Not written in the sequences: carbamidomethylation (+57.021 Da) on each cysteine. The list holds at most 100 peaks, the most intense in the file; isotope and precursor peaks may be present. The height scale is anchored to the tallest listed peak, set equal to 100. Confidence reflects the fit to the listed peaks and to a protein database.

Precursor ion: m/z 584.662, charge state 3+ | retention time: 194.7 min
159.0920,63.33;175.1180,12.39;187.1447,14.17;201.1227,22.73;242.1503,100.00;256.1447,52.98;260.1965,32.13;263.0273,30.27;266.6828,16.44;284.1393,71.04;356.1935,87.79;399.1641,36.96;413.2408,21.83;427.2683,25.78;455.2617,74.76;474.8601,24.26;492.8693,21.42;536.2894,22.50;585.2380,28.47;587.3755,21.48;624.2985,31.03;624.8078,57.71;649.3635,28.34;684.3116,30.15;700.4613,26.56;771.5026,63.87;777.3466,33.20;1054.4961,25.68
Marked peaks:
159.0920: imm. W
242.1503: b2
256.1447: internal PW-CO
260.1965: y2
284.1393: internal PW
356.1935: b3
399.1641: internal PWD
413.2408: internal ALDL
427.2683: a4
455.2617: b4
587.3755: y5
649.3635: y11(2+)
700.4613: y6
771.5026: y7
Peptide candidates:
  LQNVPWDQALDLVLK (0.99)
Modifications: none
Theoretical neutral mass: 1750.9618 Da
Cleavages seen: 7 of 14
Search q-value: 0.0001
Species: Pseudomonas aeruginosa
Neutral mass: 1750.964 Da
Order taken from the database: L1-Q2, P5-Q8, D11-V13, L14-K15

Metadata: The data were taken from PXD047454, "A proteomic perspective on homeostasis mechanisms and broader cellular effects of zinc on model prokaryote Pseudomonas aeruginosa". Source species: Pseudomonas aeruginosa PAO1. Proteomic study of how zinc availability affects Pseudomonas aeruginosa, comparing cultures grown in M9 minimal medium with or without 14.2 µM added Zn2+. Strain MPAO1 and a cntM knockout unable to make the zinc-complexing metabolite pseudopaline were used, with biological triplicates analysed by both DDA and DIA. Sample conditions: material: cells; medium: M9 minimal medium; time: 16 h (mid-log phase). The protease here was trypsin. MS used: Q Exactive.